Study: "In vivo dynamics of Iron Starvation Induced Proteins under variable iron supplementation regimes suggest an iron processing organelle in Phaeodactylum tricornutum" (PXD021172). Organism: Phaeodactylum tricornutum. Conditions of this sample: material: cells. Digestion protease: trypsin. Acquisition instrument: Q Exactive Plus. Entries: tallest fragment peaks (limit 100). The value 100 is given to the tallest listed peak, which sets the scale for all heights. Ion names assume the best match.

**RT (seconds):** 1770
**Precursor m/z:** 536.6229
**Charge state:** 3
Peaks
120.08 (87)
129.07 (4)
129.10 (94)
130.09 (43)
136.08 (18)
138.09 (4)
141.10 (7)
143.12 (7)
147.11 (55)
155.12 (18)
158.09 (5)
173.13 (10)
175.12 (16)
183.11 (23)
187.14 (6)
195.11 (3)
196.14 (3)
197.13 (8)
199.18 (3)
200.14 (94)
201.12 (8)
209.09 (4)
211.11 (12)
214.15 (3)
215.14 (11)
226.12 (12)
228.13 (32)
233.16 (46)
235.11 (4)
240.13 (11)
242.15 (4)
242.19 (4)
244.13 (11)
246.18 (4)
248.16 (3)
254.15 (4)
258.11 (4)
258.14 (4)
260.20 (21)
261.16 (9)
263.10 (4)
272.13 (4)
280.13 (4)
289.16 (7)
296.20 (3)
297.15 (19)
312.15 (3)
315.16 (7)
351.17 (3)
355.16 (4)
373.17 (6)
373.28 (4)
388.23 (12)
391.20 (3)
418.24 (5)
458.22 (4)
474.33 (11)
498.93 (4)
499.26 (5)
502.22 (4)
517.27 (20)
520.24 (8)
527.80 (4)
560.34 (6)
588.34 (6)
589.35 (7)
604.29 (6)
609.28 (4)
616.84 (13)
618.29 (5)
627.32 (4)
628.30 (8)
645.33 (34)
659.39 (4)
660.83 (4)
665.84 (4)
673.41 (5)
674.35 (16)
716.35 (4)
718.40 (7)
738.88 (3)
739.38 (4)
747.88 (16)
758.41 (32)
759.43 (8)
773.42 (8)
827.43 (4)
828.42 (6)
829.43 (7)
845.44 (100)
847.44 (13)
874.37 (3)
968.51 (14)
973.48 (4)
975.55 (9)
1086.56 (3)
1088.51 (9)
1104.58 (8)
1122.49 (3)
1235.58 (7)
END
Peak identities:
ion	m/z
y1-H2O	129.10
immonium F	120.08
y1	147.11
a2	233.16
y1-NH3	130.09
y2	260.20
y11^2	674.35
y12^2	747.88
y10^2	616.84
y7	847.44
y4	474.33
b4-NH3^2	244.13
b2	261.16
y9	1104.58
FDKE internal	520.24
y5	589.35
y6	718.40
b10	1235.58
y7-H2O	829.43
DKE internal	373.17
y3^2	187.14
b10^2	618.29
y12^3 isotope	499.26
DKE-H2O internal	355.16
y12^3	498.93
b10-H2O^2	609.28
y3	373.28
y2-H2O	242.19
y12-H2O^2 isotope	739.38
y9-H2O	1086.56
y12-H2O^2	738.88
FDK internal	391.20
Possible sequences:
  LFDKEKEEDTLIK | very strong, 99%
Modified residues: none | Chemical formula: C72H118N16O25 | Error: +0.9 ppm | Matched intensity: 42% | Bonds covered: 11 of 12 | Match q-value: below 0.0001 | Species: Phaeodactylum tricornutum | Residues whose order the peaks leave open: E5-K6